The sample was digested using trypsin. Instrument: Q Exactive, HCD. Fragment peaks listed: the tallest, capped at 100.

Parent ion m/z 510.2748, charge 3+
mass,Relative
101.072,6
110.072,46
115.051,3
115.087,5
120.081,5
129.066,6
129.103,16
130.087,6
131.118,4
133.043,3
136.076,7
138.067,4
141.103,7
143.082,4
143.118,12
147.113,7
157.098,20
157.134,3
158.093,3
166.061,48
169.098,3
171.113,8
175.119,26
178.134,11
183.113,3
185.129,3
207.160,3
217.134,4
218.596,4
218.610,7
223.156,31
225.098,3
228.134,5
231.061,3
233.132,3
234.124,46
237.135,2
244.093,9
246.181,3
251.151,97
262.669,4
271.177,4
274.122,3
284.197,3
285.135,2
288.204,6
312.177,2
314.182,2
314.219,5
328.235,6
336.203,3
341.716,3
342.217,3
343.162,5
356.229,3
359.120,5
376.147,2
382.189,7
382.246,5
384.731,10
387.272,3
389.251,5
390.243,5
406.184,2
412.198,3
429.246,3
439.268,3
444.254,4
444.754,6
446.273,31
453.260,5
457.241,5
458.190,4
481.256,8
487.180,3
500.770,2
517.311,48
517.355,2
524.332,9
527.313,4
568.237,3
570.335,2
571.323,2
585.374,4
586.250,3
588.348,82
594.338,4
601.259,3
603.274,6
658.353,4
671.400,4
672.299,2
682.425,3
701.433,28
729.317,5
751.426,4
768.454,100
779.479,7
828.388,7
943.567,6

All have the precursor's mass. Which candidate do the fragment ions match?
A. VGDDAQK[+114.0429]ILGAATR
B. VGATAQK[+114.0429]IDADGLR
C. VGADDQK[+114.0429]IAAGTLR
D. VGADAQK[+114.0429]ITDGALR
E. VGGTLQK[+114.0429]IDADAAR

C, which is VGADDQK[+114.0429]IAAGTLR. How many b and y ions match? 8 for A, 4 for B, 14 for C, 5 for D and 3 for E.

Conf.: confident, 99%
Interpreted peaks:
  175.119 y1
  288.204 y2
  389.251 y3
  446.273 y4
  517.311 y5
  588.348 y6
  701.433 y7
  943.567 y8
  157.098 b2
  228.134 b3
  343.162 b4
  458.190 b5
  586.250 b6
  828.388 b7
  158.093 y1-NH3
  271.177 y2-NH3
  429.246 y4-NH3
  570.335 y6-H2O
  571.323 y6-NH3
  342.217 y7-H2O++
  527.313 y9-H2O++
  568.237 b6-H2O
  406.184 b7-NH3++
  129.103 a2
  244.093 internal GAD
  359.120 internal DDQ
  601.259 internal DDQK[+114.0429]
  101.072 Imm-Q